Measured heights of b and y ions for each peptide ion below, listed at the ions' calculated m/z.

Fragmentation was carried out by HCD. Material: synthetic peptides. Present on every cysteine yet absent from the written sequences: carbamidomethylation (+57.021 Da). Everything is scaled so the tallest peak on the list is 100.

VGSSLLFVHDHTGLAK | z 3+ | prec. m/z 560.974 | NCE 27
> 147.113 4 = y1
> 157.097 19 = b2
> 218.150 3 = y2
> 244.129 4 = b3
> 331.161 1 = b4
> 388.255 2 = y4
> 439.728 4 = y8^2
> 444.245 2 = b5
> 489.262 4 = y9^2
> 528.280 1 = b10^2
> 557.329 1 = b6
> 562.796 15 = y10^2
> 619.338 30 = y11^2
> 626.362 3 = y6
> 675.880 16 = y12^2
> 719.396 19 = y13^2
> 741.389 5 = y7
> 762.912 46 = y14^2
> 791.423 100 = y15^2
> 878.448 9 = y8
> 977.516 4 = y9
> 1124.585 4 = y10
> 1237.669 1 = y11

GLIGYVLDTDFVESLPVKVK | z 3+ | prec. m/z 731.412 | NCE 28
> 147.113 4 = y1
> 171.113 23 = b2
> 246.181 4 = y2
> 284.197 15 = b3
> 285.702 1 = y5^2
> 341.218 12 = b4
> 374.276 5 = y3
> 385.760 1 = y7^2
> 450.282 1 = y8^2
> 473.345 1 = y4
> 499.816 1 = y9^2
> 504.282 7 = b5
> 570.397 23 = y5
> 573.350 2 = y10^2
> 603.350 5 = b6
> 630.864 1 = y11^2
> 681.387 6 = y12^2
> 683.481 3 = y6
> 716.434 1 = b7
> 738.901 20 = y13^2
> 770.513 8 = y7
> 795.443 53 = y14^2
> 844.977 49 = y15^2
> 899.556 12 = y8
> 926.509 27 = y16^2
> 955.019 100 = y17^2
> 998.624 6 = y9
> 1011.562 18 = y18^2
> 1047.536 1 = b10
> 1145.693 4 = y10
> 1194.604 1 = b11
> 1260.720 3 = y11
> 1361.767 4 = y12
> 1476.794 5 = y13
> 1589.879 2 = y14

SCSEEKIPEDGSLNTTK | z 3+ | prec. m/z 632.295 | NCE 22
> 147.113 1 = y1
> 248.070 42 = b2
> 248.160 1 = y2
> 288.671 1 = y5^2
> 332.187 1 = y6^2
> 335.102 4 = b3
> 349.208 1 = y3
> 360.698 1 = y7^2
> 361.145 1 = b6^2
> 417.687 3 = b7^2
> 418.211 2 = y8^2
> 463.251 2 = y4
> 464.145 2 = b4
> 466.213 3 = b8^2
> 530.734 5 = b9^2
> 531.259 73 = y10^2
> 576.335 3 = y5
> 587.801 2 = y11^2
> 588.248 2 = b10^2
> 593.187 3 = b5
> 616.759 1 = b11^2
> 651.849 5 = y12^2
> 660.275 1 = b12^2
> 663.367 3 = y6
> 716.370 11 = y13^2
> 720.389 9 = y7
> 721.282 5 = b6
> 780.891 13 = y14^2
> 824.407 100 = y15^2
> 834.366 27 = b7
> 874.886 1 = b16^2
> 904.423 1 = y16^2
> 931.419 1 = b8
> 964.458 5 = y9
> 1060.462 1 = b9
> 1061.511 16 = y10
> 1174.595 1 = y11

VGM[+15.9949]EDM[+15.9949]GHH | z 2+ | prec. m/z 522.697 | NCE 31
> 156.077 55 = y1
> 157.097 21 = b2
> 444.652 54 = y7^2
> 445.163 15 = b8^2
> 473.163 100 = y8^2
> 497.193 39 = y4
> 612.219 43 = y5
> 741.262 64 = y6
> 888.297 23 = y7
> 889.318 16 = b8
> 945.319 43 = y8

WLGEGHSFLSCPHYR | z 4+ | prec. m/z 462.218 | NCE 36
> 175.119 20 = y1
> 238.124 9 = y3^2
> 286.651 24 = y4^2
> 338.182 26 = y2
> 366.666 5 = y5^2
> 410.182 2 = y6^2
> 435.205 3 = y10^3
> 466.724 3 = y7^2
> 475.241 28 = y3
> 572.294 100 = y4
> 583.774 2 = y9^2
> 732.325 20 = y5
> 819.357 46 = y6
> 932.441 20 = y7
> 1079.509 8 = y8
> 1166.541 10 = y9

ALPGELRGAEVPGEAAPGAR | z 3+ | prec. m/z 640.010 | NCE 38
> 175.119 49 = y1
> 185.128 18 = b2
> 200.619 10 = y4^2
> 400.230 57 = y4
> 413.214 35 = y9^2
> 471.267 25 = y5
> 542.305 45 = y6
> 591.299 4 = y13^2
> 671.347 19 = y7
> 725.892 13 = y15^2
> 728.369 71 = y8
> 818.924 12 = y17^2
> 825.421 85 = y9
> 867.450 100 = y18^2
> 924.490 6 = y10
> 994.532 29 = b10
> 1093.600 12 = b11
> 1181.591 8 = y13